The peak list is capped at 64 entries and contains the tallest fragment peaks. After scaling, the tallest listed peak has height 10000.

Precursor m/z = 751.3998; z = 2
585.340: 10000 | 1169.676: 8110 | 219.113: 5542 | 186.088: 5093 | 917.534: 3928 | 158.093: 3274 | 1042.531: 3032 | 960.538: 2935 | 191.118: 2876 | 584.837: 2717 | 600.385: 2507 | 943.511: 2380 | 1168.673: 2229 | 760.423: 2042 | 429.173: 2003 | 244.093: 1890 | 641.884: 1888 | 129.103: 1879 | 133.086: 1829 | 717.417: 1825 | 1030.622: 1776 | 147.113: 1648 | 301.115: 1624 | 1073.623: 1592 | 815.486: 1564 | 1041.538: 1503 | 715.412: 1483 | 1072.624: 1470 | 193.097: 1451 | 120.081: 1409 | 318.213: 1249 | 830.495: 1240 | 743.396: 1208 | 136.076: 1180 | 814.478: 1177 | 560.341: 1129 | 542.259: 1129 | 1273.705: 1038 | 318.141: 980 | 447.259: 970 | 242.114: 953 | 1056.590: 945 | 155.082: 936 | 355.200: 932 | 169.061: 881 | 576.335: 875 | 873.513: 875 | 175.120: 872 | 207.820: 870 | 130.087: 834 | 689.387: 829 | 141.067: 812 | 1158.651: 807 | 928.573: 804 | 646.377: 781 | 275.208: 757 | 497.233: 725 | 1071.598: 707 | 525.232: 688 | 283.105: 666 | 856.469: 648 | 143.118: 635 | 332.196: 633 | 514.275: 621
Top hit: NADQLSLAEIEK[Carbamyl]K
P(correct): 0.90
Modified residues: carbamylation on K12 | Calculated monoisotopic mass: 1500.7784 Da | Neutral mass: 1500.785 Da
Identified fragments:
y1-H2O 129.10
y1-NH3 130.09
y1 147.11
a2 158.09
b2-NH3 169.06
b2 186.09
b3-H2O 283.11
b3 301.12
y2 318.21
b4 429.17
y3 447.26
b5-NH3 525.23
b5 542.26
y4 560.34
y5 689.39
y6-NH3 743.40
y6 760.42
y7 873.51
y8-NH3 943.51
y8 960.54
y9-NH3 1056.59
y9 1073.62

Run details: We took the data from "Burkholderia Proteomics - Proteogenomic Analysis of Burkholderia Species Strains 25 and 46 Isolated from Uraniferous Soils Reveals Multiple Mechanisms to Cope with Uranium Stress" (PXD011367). The sample originates from Burkholderia sp. H5.7(2011). Experimental condition: strain: SRS-46; genome: SAMN08567954; material: cells; treatment: untreated (no uranium); dose: 0 µM uranium; time: 1 day; medium: 4 M medium with 0.04% yeast extract. Proteolytic enzyme: trypsin. Mass spectrometer used: Q Exactive.